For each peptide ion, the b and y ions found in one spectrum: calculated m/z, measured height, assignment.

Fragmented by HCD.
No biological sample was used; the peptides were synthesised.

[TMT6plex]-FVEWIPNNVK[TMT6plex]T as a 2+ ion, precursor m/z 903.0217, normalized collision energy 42
- 377.239: 0.47 (b1)
- 476.307: 0.28 (b2)
- 477.323: 0.22 (y2)
- 576.392: 0.06 (y3)
- 605.350: 1.00 (b3)
- 690.435: 0.06 (y4)
- 791.429: 0.39 (b4)
- 804.478: 0.04 (y5)
- 901.530: 0.29 (y6)
- 904.513: 0.13 (b5)
- 1014.615: 0.02 (y7)

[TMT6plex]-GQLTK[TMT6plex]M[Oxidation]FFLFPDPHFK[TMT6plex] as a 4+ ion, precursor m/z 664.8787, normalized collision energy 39
- 287.192: 0.02 (b1)
- 330.705: 0.88 (y3++)
- 376.276: 0.37 (y1)
- 379.232: 0.69 (y4++)
- 415.250: 0.04 (b2)
- 485.271: 0.03 (y6++)
- 493.824: 0.10 (b5++)
- 523.344: 1.00 (y2)
- 528.334: 0.03 (b3)
- 558.806: 0.01 (y7++)
- 567.341: 0.07 (b6++)
- 629.382: 0.02 (b4)
- 640.875: 0.08 (b7++)
- 660.403: 0.13 (y3)
- 714.410: 0.15 (b8++)
- 757.456: 0.15 (y4)
- 770.952: 0.13 (b9++)
- 844.486: 0.06 (b10++)
- 950.526: 0.07 (b12++)
- 969.536: 0.02 (y6)

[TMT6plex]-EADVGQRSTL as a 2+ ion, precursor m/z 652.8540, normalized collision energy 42
- 132.102: 0.02 (y1)
- 233.150: 0.07 (y2)
- 320.182: 0.01 (y3)
- 359.213: 0.25 (b1)
- 430.250: 0.10 (b2)
- 476.283: 0.04 (y4)
- 493.267: 0.15 (b7++)
- 536.783: 0.03 (b8++)
- 545.277: 1.00 (b3)
- 587.307: 0.07 (b9++)
- 604.341: 0.03 (y5)
- 661.363: 0.07 (y6)
- 701.367: 0.25 (b5)
- 760.431: 0.58 (y7)
- 829.425: 0.15 (b6)
- 875.458: 0.05 (y8)
- 946.495: 0.11 (y9)

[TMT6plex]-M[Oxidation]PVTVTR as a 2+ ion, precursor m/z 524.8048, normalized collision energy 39
- 175.119: 0.93 (y1)
- 276.167: 0.08 (y2)
- 336.706: 0.03 (y6++)
- 375.235: 0.10 (y3)
- 377.206: 0.24 (b1)
- 476.283: 0.08 (y4)
- 573.327: 0.08 (b3)
- 575.351: 0.05 (y5)
- 672.404: 1.00 (y6)
- 773.443: 0.04 (b5)
- 874.491: 0.03 (b6)

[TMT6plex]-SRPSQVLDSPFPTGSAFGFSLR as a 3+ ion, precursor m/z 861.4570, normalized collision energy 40
- 175.119: 0.18 (y1)
- 237.155: 0.01 (b2++)
- 288.203: 0.03 (y2)
- 317.202: 0.03 (b1)
- 329.198: 0.03 (b4++)
- 375.235: 0.05 (y3)
- 393.227: 0.15 (b5++)
- 442.761: 0.17 (b6++)
- 473.303: 0.08 (b2)
- 499.303: 0.14 (b7++)
- 522.303: 0.03 (y4)
- 556.817: 1.00 (b8++)
- 570.296: 0.03 (y11++)
- 579.325: 0.12 (y5)
- 600.333: 0.27 (b9++)
- 648.859: 0.20 (b10++)
- 657.388: 0.02 (b4)
- 722.393: 0.08 (b11++)
- 726.393: 0.12 (y6)
- 785.447: 0.07 (b5)
- 797.430: 0.11 (y7)
- 941.484: 0.31 (y9)
- 997.599: 0.04 (b7)
- 1042.532: 0.33 (y10)
- 1112.626: 0.51 (b8)
- 1139.584: 0.72 (y11)
- 1199.658: 0.13 (b9)
- 1286.653: 0.14 (y12)
- 1383.706: 0.13 (y13)
- 1443.779: 0.06 (b11)
- 1470.738: 0.11 (y14)
- 1585.765: 0.03 (y15)

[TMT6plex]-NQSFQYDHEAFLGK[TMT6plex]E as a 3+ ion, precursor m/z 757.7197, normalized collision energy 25
- 344.213: 0.02 (b1)
- 472.272: 0.02 (b2)
- 505.318: 0.08 (y2)
- 559.304: 0.02 (b3)
- 562.340: 0.60 (y3)
- 580.319: 0.27 (y8++)
- 625.294: 0.38 (b8++)
- 637.833: 0.06 (y9++)
- 675.424: 0.37 (y4)
- 689.815: 1.00 (b9++)
- 706.372: 0.04 (b4)
- 719.364: 0.05 (y10++)
- 725.333: 0.92 (b10++)
- 783.393: 0.02 (y11++)
- 798.868: 0.56 (b11++)
- 822.492: 0.32 (y5)
- 834.431: 0.06 (b5)
- 855.410: 0.32 (b12++)
- 883.920: 0.05 (b13++)
- 893.529: 0.32 (y6)
- 997.494: 0.03 (b6)
- 1022.572: 0.12 (y7)
- 1112.521: 0.12 (b7)
- 1159.631: 0.01 (y8)

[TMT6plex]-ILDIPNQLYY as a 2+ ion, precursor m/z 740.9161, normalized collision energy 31
- 182.081: 0.02 (y1)
- 343.254: 0.02 (b1)
- 345.145: 0.10 (y2)
- 456.338: 0.02 (b2)
- 571.365: 0.26 (b3)
- 684.449: 1.00 (b4)
- 895.545: 0.12 (b6)
- 1023.604: 0.24 (b7)
- 1136.688: 0.11 (b8)

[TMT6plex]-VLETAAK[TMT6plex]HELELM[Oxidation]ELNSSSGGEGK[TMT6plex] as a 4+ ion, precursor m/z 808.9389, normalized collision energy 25
- 376.276: 0.10 (y1)
- 382.211: 0.10 (y6++)
- 433.297: 0.80 (y2)
- 469.243: 0.10 (y8++)
- 526.265: 0.10 (y9++)
- 562.340: 0.30 (y3)
- 619.361: 0.60 (y4)
- 647.369: 0.20 (b13+++)
- 676.383: 1.00 (y5)
- 690.383: 0.60 (b14+++)
- 719.427: 0.20 (b9++)
- 728.078: 0.70 (b15+++)
- 763.415: 0.80 (y6)
- 766.092: 0.90 (b16+++)
- 795.103: 0.70 (b17+++)
- 824.114: 0.30 (b18+++)
- 840.490: 0.10 (b11++)
- 850.447: 0.50 (y7)
- 853.124: 0.20 (b19+++)
- 872.131: 0.30 (b20+++)
- 891.139: 0.30 (b21+++)
- 897.032: 0.10 (b12++)
- 934.153: 0.50 (b22+++)
- 937.479: 0.40 (y8)
- 970.550: 0.10 (b13++)
- 1035.071: 0.20 (b14++)
- 1051.522: 0.40 (y9)
- 1091.613: 0.30 (b15++)
- 1148.635: 0.20 (b16++)

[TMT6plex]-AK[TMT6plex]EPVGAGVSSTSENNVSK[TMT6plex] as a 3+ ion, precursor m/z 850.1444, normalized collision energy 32
- 301.207: 0.03 (b1)
- 329.736: 0.01 (b2++)
- 376.276: 0.25 (y1)
- 394.258: 0.34 (b3++)
- 442.784: 0.04 (b4++)
- 463.308: 1.00 (y2)
- 492.318: 0.39 (b5++)
- 520.829: 0.19 (b6++)
- 556.347: 0.36 (b7++)
- 562.376: 0.30 (y3)
- 584.858: 0.62 (b8++)
- 634.392: 0.83 (b9++)
- 641.328: 0.02 (y10++)
- 658.465: 0.05 (b2)
- 676.419: 0.25 (y4)
- 677.908: 0.49 (b10++)
- 719.373: 0.02 (y12++)
- 721.424: 0.25 (b11++)
- 771.948: 0.28 (b12++)
- 787.508: 0.17 (b3)
- 790.462: 0.39 (y5)
- 815.464: 0.20 (b13++)
- 879.986: 0.25 (b14++)
- 919.505: 0.19 (y6)
- 937.007: 0.20 (b15++)
- 983.629: 0.10 (b5)
- 994.028: 0.26 (b16++)
- 1006.537: 0.29 (y7)
- 1040.651: 0.05 (b6)
- 1043.563: 0.14 (b17++)
- 1107.584: 0.13 (y8)
- 1111.688: 0.07 (b7)
- 1168.709: 0.05 (b8)
- 1194.616: 0.15 (y9)
- 1267.777: 0.07 (b9)
- 1281.648: 0.23 (y10)
- 1354.809: 0.04 (b10)
- 1437.738: 0.03 (y12)
- 1565.797: 0.02 (y14)

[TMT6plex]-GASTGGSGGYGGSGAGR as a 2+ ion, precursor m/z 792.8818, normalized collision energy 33
- 175.119: 0.69 (y1)
- 232.140: 0.15 (y2)
- 287.192: 0.81 (b1)
- 358.229: 0.92 (b2)
- 360.199: 0.29 (y4)
- 445.261: 0.68 (b3)
- 447.231: 0.19 (y5)
- 504.252: 0.17 (y6)
- 546.308: 0.81 (b4)
- 561.274: 0.41 (y7)
- 603.330: 0.44 (b5)
- 660.351: 0.48 (b6)
- 724.337: 0.14 (y8)
- 747.383: 0.64 (b7)
- 781.359: 0.33 (y9)
- 804.405: 0.33 (b8)
- 838.380: 0.52 (y10)
- 861.426: 1.00 (b9)
- 925.412: 0.18 (y11)
- 982.434: 0.34 (y12)
- 1024.490: 0.79 (b10)
- 1039.455: 0.95 (y13)
- 1081.511: 0.50 (b11)
- 1138.533: 0.45 (b12)
- 1140.503: 0.61 (y14)
- 1225.565: 0.34 (b13)
- 1227.535: 0.97 (y15)
- 1282.586: 0.18 (b14)
- 1298.572: 0.46 (y16)
- 1353.623: 0.23 (b15)
- 1410.645: 0.53 (b16)

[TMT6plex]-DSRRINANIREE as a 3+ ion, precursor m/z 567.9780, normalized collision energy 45
- 148.060: 0.29 (y1)
- 277.103: 0.04 (y2)
- 294.669: 0.06 (b3++)
- 345.197: 1.00 (b1)
- 372.719: 0.08 (b4++)
- 429.261: 0.06 (b5++)
- 432.229: 0.11 (b2)
- 433.204: 0.17 (y3)
- 486.283: 0.05 (b6++)
- 521.801: 0.07 (b7++)
- 546.288: 0.34 (y4)
- 557.802: 0.31 (y9++)
- 578.823: 0.45 (b8++)
- 588.330: 0.13 (b3)
- 635.365: 0.21 (b9++)
- 635.852: 0.18 (y10++)
- 660.331: 0.22 (y5)
- 679.368: 0.17 (y11++)
- 731.368: 0.23 (y6)
- 845.411: 0.31 (y7)
- 958.495: 0.28 (y8)

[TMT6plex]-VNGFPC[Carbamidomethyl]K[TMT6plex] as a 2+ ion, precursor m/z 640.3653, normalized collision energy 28
- 329.239: 0.47 (b1)
- 376.276: 0.19 (y1)
- 443.282: 0.19 (b2)
- 500.303: 0.13 (b3)
- 536.306: 0.04 (y2)
- 633.359: 1.00 (y3)
- 647.371: 0.70 (b4)
- 780.428: 0.06 (y4)
- 837.449: 0.13 (y5)
- 904.455: 0.04 (b6)
- 951.492: 0.33 (y6)

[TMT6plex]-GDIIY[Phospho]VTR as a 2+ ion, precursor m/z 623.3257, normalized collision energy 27
- 175.119: 0.88 (y1)
- 276.167: 0.20 (y2)
- 287.192: 0.11 (b1)
- 402.219: 1.00 (b2)
- 515.303: 0.18 (b3)
- 618.265: 0.12 (y4)
- 628.387: 0.40 (b4)
- 731.349: 0.23 (y5)
- 844.433: 0.57 (y6)
- 871.416: 0.30 (b5)
- 959.460: 0.09 (y7)
- 970.485: 0.27 (b6)
- 1071.532: 0.25 (b7)

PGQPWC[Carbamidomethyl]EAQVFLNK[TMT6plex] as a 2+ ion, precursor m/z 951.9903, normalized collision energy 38
- 155.081: 0.17 (b2)
- 283.140: 0.81 (b3)
- 376.276: 0.72 (y1)
- 380.193: 0.17 (b4)
- 490.319: 0.72 (y2)
- 566.272: 0.05 (b5)
- 603.403: 0.57 (y3)
- 750.471: 1.00 (y4)
- 810.924: 0.02 (y11++)
- 849.540: 0.48 (y5)
- 855.345: 0.04 (b7)
- 926.383: 0.03 (b8)
- 977.598: 0.23 (y6)
- 1048.635: 0.23 (y7)
- 1177.678: 0.12 (y8)
- 1337.708: 0.11 (y9)
- 1620.841: 0.03 (y11)